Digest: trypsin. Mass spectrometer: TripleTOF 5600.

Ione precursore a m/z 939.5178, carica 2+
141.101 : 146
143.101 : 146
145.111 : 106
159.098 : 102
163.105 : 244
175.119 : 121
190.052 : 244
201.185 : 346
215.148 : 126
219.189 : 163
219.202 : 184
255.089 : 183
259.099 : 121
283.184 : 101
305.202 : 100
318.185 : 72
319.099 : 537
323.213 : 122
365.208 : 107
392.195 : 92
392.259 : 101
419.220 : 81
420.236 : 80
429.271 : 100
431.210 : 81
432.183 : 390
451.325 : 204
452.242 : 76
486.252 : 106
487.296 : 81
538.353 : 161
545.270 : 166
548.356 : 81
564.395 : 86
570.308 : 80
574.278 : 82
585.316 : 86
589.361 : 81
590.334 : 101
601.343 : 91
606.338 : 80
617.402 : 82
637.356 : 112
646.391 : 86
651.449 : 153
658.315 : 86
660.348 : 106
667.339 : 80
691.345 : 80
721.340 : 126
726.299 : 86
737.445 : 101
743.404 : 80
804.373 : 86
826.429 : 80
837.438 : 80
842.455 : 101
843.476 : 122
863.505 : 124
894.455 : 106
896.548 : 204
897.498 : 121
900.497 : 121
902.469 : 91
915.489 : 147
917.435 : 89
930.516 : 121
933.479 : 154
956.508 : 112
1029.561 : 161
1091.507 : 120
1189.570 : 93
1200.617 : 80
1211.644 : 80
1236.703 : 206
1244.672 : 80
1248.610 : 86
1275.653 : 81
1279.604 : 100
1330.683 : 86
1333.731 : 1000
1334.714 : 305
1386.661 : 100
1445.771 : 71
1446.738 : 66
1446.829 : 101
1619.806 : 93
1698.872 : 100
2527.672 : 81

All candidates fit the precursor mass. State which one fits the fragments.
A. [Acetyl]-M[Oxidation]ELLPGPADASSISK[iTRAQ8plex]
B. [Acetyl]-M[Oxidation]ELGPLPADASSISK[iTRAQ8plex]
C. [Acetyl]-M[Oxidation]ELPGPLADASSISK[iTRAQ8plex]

The answer is A.

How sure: 0.99
Assigned peaks: b1 at 190.052, b2 at 319.099, b3 at 432.183, y1 at 451.325, y2 at 538.353, b4 at 545.270, y9^2+ at 590.334, y3 at 651.449, y6 at 896.548, parent-H2O^2+ at 930.516, y10 at 1236.703, y11 at 1333.731, y12 at 1446.829